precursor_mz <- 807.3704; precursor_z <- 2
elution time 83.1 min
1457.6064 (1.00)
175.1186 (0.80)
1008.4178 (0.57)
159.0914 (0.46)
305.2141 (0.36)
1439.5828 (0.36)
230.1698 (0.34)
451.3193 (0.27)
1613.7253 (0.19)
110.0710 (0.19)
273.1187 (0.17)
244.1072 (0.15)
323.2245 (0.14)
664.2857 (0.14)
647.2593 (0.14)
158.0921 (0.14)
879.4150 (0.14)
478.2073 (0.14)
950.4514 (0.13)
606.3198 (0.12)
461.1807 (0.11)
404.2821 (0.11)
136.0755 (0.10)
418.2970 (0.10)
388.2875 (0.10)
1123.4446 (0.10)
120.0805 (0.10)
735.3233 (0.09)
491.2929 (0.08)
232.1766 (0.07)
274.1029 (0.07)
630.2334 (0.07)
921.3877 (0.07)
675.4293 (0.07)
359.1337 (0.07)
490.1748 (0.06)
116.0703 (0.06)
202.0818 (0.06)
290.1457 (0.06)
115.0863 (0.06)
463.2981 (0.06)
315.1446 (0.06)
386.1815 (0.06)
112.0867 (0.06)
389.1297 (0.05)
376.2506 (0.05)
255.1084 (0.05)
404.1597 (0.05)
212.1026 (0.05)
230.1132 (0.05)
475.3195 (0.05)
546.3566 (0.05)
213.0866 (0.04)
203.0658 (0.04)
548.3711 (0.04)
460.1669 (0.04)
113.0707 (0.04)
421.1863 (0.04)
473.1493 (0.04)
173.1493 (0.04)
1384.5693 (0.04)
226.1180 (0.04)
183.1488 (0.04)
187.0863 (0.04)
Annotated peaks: 175.1186 -> y1; 1008.4178 -> y9; 159.0914 -> imm(W); 305.2141 -> cleaved tag; 1613.7253 -> p; 273.1187 -> y2-NH3; 244.1072 -> internal-WG; 664.2857 -> y5; 647.2593 -> y5-NH3; 158.0921 -> y1-NH3; 879.4150 -> b5; 478.2073 -> y4; 950.4514 -> b6; 606.3198 -> b2; 461.1807 -> y4-NH3; 1123.4446 -> y10; 735.3233 -> y6; 491.2929 -> b1; 274.1029 -> internal-SDA; 921.3877 -> y8; 490.1748 -> internal-WGMD; 290.1457 -> y2; 463.2981 -> a1; 315.1446 -> internal-AWG; 386.1815 -> internal-AAWG; 112.0867 -> imm(R-NH3); 389.1297 -> internal-DSDA; 404.1597 -> y3-NH3; 203.0658 -> internal-DS; 421.1863 -> y3
Proposed sequence: [TMTpro]-WDSDAAWGMDR
Probability correct: 99%
Elemental formula: C64[13C]7H101N17[15N]2O22S
Calculated mass: 1612.7265 Da
Intensity explained: 54%
Protein: ADP-ribosylation factor GTPase-activating protein 2 (Arfgap2, Q99K28)
Position in protein: 372-382
Order taken from the database: D4-A5

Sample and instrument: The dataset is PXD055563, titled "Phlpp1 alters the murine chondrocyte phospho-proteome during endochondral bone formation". The sample comes from Mus musculus. The digesting enzyme was trypsin. Spectrometer: Orbitrap Fusion Lumos.